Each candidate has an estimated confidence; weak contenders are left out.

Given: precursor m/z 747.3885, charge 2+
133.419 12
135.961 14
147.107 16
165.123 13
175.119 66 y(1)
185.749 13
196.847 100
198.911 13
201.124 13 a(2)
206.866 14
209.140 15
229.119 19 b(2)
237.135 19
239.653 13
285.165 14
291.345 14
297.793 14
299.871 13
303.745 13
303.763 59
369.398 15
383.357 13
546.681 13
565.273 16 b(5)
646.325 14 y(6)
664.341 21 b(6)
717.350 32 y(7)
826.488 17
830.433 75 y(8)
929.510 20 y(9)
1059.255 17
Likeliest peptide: VEAQHVLASAPTDR [0.90]
Molecular formula: C63H104N20O22; Error: -0.6 ppm; Share of listed intensity explained: 38%; From protein: Pyrroline-5-carboxylate reductase (PYCR3, F6UGK7); Species: Equus caballus; Residues the ladder does not order: V1-E2, A3-H5, S9-D13

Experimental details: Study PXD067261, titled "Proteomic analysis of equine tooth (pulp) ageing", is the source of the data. Source species: Equus caballus. Label-free proteomics of horse cheek tooth dental pulp to characterise protein changes with ageing and dental disease. Teeth came from mature adult, old healthy and diseased (apical infection) horses, with old healthy teeth as age-matched controls for disease. Experimental condition: material: dental pulp of cheek tooth; extract: guanidine hydrochloride extract. Proteins were subjected to digestion with trypsin. Instrument | Q Exactive HF.